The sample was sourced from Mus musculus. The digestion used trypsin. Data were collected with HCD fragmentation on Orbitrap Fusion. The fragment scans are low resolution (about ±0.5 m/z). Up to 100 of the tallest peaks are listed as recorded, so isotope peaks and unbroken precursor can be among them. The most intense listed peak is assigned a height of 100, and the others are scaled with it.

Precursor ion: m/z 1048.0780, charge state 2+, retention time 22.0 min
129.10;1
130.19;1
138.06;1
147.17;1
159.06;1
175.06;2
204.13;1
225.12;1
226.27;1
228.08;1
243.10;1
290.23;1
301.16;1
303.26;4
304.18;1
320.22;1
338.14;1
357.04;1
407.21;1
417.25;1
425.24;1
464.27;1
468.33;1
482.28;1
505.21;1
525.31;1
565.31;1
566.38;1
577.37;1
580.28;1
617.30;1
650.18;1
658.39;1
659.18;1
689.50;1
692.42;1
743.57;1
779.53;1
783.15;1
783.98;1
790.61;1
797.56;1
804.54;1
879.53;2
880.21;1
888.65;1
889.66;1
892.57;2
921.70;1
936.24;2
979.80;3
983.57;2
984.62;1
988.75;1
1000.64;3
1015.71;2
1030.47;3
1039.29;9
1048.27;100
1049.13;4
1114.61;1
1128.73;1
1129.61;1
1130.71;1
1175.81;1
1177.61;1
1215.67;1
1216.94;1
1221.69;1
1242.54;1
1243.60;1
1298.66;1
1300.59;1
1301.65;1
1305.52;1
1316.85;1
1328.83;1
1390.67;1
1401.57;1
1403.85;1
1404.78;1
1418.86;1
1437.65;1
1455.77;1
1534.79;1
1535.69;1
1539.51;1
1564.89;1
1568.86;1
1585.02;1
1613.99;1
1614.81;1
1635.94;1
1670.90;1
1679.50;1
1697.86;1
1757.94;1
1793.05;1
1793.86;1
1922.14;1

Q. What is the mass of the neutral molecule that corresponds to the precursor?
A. Multiplying (m/z − 1.00728) by 2 gives a neutral mass of 2094.141 Da.

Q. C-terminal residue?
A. The residue is arginine (R).

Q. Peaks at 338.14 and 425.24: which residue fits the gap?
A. For a gap of 87.10, the match is serine (S), with residue mass 87.03.

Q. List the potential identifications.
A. HSISGPISTSKPLTALSDKR (very strong)

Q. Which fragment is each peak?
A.
m/z 175.06: y1
m/z 225.12: b2
m/z 303.26: y2
m/z 320.22: b3-H2O
m/z 338.14: b3
m/z 407.21: b4-H2O
m/z 425.24: b4
m/z 464.27: b5-H2O
m/z 482.28: b5
m/z 505.21: y4
m/z 689.50: y6
m/z 692.42: b7
m/z 779.53: b8
m/z 790.61: y7
m/z 879.53: y17(2+)
m/z 936.24: y18(2+)
m/z 979.80: y19(2+)
m/z 983.57: y9-NH3
m/z 984.62: y9-NH3 iso1
m/z 1000.64: y9
m/z 1039.29: parent-H2O(2+)
m/z 1128.73: y10
m/z 1215.67: y11
m/z 1316.85: y12
m/z 1403.85: y13
m/z 1404.78: y13 iso1
m/z 1613.99: y15
m/z 1614.81: y15 iso1
m/z 1670.90: y16
m/z 1793.05: b18
m/z 1793.86: b18 iso1

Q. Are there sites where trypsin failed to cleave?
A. 1, located after K19.